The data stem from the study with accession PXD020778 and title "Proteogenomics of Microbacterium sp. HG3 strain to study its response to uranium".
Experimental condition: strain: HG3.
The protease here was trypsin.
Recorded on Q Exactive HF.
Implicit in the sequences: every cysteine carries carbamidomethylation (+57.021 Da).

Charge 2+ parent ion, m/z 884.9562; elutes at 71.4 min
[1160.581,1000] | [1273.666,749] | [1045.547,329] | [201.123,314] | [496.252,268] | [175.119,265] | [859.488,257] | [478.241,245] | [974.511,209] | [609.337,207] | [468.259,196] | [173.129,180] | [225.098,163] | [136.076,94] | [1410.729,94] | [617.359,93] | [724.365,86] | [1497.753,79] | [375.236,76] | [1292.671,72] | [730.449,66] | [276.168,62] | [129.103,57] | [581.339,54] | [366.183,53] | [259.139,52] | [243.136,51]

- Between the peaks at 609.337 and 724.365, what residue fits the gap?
  The spacing comes out at 115.028. That corresponds to aspartate (D), residue mass 115.027.

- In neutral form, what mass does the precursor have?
  Computed: 1767.898 Da. Method: (m/z − 1.00728) × 2.

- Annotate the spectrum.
  175.119 (y1+ +R) | 276.168 (y2+ +T) | 375.236 (y3+ +V) | 617.359 (y5+ +LE) | 730.449 (y6+ +I) | 859.488 (y7+ +E) | 974.511 (y8+ +D) | 1045.547 (y9+ +A) | 1160.581 (y10+ +D) | 1273.666 (y11+ +L) | 1410.729 (y12+ +H) | 1497.753 (y13+ +S) | 201.123 (b2+ +SL) | 496.252 (b5+ +ASH) | 609.337 (b6+ +L) | 724.365 (b7+ +D) | 259.139 (y2-NH3+) | 478.241 (b5-H2O+) | 173.129 (a2+) | 468.259 (a5+) | 581.339 (a6+) | 225.098 (SH internal) | 243.136 (EI internal)

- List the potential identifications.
  SLASHLDADEILEVTR
Confidence in the match: almost certain, 99%

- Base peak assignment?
  It is y10+ at m/z 1160.581: the last 10 residues (DADEILEVTR), charge 1+.

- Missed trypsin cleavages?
  It has none.